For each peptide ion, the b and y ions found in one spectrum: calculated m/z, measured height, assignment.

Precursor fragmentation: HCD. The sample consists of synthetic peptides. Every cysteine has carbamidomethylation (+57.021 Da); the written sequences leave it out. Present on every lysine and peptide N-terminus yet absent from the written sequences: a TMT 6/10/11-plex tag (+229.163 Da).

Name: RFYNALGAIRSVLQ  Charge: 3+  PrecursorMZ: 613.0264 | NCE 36
147.0764 569 y1
193.6393 70 b1++
260.1605 230 y2
267.1735 50 b2++
348.7052 70 b3++
405.7266 260 b4++
441.2452 500 b5++
497.7872 450 b6++
526.2980 260 b7++
561.8165 280 b8++
602.3621 100 y5
618.3585 130 b9++
696.4031 60 b3
715.4461 170 y6
786.4832 100 y7
789.4593 150 b12++
843.5047 999 y8
846.0013 140 b13++
881.4831 150 b5
956.5887 280 y9
1027.6259 180 y10

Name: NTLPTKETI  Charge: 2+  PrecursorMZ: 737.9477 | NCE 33
344.2131 428 b1
445.2608 571 b2
557.3552 285 b6++
558.3448 856 b3
621.8765 571 b7++
672.4004 571 b8++
917.5505 999 y6
1030.6345 143 y7
1131.6823 143 y8

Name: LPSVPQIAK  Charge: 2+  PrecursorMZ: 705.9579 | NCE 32
343.2543 949 b1
376.2757 150 y1
393.2578 140 y5++
440.3070 30 b2
442.7920 20 y6++
447.3128 170 y2
527.3391 110 b3
534.8344 90 y8++
560.3969 110 y3
626.4075 360 b4
688.4555 30 y4
785.5082 939 y5
851.5188 50 b6
884.5767 40 y6
964.6029 40 b7
971.6087 50 y7
1035.6400 40 b8
1068.6615 999 y8

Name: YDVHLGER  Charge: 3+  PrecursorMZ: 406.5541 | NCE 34
175.1190 190 y1
304.1616 10 y2
306.1666 280 y5++
355.7008 40 y6++
361.1830 360 y3
372.6975 60 b4++
393.2336 70 b1
474.2671 589 y4
508.2605 999 b2
607.3289 370 b3
611.3260 80 y5
710.3944 10 y6
744.3878 30 b4
825.4213 20 y7

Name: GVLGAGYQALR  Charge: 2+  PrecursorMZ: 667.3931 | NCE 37
175.1190 919 y1
287.1917 470 b1
288.2030 80 y2
359.2401 70 y3
386.2601 649 b2
487.2987 50 y4
499.3441 360 b3
524.3009 30 y10++
556.3656 280 b4
627.4027 330 b5
650.3621 40 y5
684.4242 999 b6
707.3835 130 y6
778.4206 100 y7
835.4421 529 y8
847.4875 470 b7
948.5261 549 y9
975.5461 380 b8
1046.5833 330 b9
1047.5946 260 y10
1159.6672 180 b10

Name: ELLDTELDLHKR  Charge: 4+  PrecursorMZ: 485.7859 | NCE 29
175.1190 90 y1
261.5114 20 y4+++
335.2215 70 y3++
337.5485 30 y6+++
359.2128 190 b1
391.7635 300 y4++
414.2452 30 y8+++
449.2770 549 y5++
472.2969 919 b2
505.8191 999 y6++
570.3403 669 y7++
585.3809 350 b3
620.8642 649 y8++
678.3777 709 y9++
700.4079 400 b4
801.4556 90 b5
930.4982 70 b6

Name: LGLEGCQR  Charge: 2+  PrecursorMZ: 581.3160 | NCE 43
175.1190 999 y1
303.1775 160 y2
343.2543 529 b1
400.2757 689 b2
463.2082 80 y3
513.3598 889 b3
520.2296 869 y4
642.4024 809 b4
649.2722 160 y5
699.4238 529 b5
762.3563 50 y6
819.3777 579 y7
859.4545 150 b6

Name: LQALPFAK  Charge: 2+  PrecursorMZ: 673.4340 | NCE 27
343.2543 270 b1
376.2757 70 y1
447.3128 30 y2
471.3128 160 b2
542.3500 230 b3
655.4340 819 b4
691.4340 999 y4
804.5181 140 y5
875.5552 110 y6
899.5552 50 b6
970.5923 40 b7
1003.6138 140 y7

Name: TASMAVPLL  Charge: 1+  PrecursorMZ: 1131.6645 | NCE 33
331.2179 50 b1
342.2387 40 y3
402.2550 70 b2
489.2870 120 b3
620.3275 290 b4
691.3646 999 b5
790.4330 609 b6
887.4858 10 b7
1000.5699 20 b8

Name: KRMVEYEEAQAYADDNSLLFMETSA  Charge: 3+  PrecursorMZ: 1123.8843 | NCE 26
177.0870 150 y2
278.1347 233 y3
407.1772 123 y4
538.2177 110 y5
685.2861 123 y6
697.8970 68 b7++
762.4183 123 b8++
797.9368 192 b9++
861.9661 575 b10++
897.4847 493 b11++
979.0163 588 b12++
1014.5349 383 b13++
1072.0483 287 b14++
1129.5618 329 b15++
1186.5833 192 b16++
1230.0992 260 b17++
1286.6414 616 b18++
1343.1833 999 b19++
1482.2378 123 b21++
1546.7592 110 b22++